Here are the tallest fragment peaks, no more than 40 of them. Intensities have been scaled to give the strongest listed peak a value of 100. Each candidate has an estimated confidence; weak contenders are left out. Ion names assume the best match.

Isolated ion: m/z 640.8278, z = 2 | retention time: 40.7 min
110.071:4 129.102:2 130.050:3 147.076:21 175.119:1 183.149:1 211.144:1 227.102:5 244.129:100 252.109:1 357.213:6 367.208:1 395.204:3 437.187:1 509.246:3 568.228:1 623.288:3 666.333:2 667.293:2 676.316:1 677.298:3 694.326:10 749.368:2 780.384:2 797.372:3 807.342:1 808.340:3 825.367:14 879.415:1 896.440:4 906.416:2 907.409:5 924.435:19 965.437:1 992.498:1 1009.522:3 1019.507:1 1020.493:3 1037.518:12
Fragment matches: {"147.076": "y1", "244.129": "y2", "357.213": "y3", "395.204": "b4", "509.246": "b5", "623.288": "b6", "694.326": "b7", "825.367": "b8", "924.435": "b9", "1037.518": "b10", "130.050": "y1-NH3", "227.102": "y2-NH3", "676.316": "b7-H2O", "677.298": "b7-NH3", "808.340": "b8-NH3", "906.416": "b9-H2O", "907.409": "b9-NH3", "1019.507": "b10-H2O", "1020.493": "b10-NH3", "367.208": "a4", "666.333": "a7", "797.372": "a8", "896.440": "a9", "1009.522": "a10", "183.149": "int(LP-CO)", "211.144": "int(LP)", "252.109": "int(HN)", "437.187": "int(HNNA)", "110.071": "imm(H)"}
Best hit: GSIHNNAMVLPQ (99%)
Modified residues: none; Chemical formula: C54H89N17O17S; Calculated mass: 1279.6343 Da; Precursor error: +5.3 ppm; Intensity explained: 94%; Cleavages seen: 8 of 11; Neutral mass: 1279.641 Da; Stretches of unproven order: G1-H4

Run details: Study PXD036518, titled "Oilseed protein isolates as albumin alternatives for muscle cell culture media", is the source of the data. Proteolytic enzyme: trypsin. Measured on Orbitrap Exploris 480 (HCD).